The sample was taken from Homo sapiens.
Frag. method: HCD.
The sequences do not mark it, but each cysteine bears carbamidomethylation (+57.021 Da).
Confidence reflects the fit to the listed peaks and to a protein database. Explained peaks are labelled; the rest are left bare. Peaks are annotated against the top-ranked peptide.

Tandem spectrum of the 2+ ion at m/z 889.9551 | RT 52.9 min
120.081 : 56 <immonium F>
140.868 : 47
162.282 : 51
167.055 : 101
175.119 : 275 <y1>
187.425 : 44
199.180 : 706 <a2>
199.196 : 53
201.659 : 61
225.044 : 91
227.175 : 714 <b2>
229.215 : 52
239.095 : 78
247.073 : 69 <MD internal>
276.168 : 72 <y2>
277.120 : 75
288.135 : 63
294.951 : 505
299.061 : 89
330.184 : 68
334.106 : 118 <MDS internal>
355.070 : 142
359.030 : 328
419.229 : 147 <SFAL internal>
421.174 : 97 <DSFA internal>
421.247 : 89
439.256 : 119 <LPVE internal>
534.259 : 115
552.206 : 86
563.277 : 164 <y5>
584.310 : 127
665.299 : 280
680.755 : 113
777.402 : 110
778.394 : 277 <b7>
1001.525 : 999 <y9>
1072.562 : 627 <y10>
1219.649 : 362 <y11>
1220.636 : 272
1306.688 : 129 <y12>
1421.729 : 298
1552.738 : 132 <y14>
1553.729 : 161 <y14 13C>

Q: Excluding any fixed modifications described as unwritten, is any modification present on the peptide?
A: None.

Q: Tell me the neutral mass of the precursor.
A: With 1.00728 as the proton mass, (m/z − 1.00728) × 2 = 1777.896 Da.

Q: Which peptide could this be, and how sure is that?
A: IIMDSFALPVEGTETR
Estimated probability: 99%
Could also be: nothing close

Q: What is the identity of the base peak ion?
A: The annotation at m/z 1001.525 is y9, which stands for the last 9 residues (LPVEGTETR), charge 1+.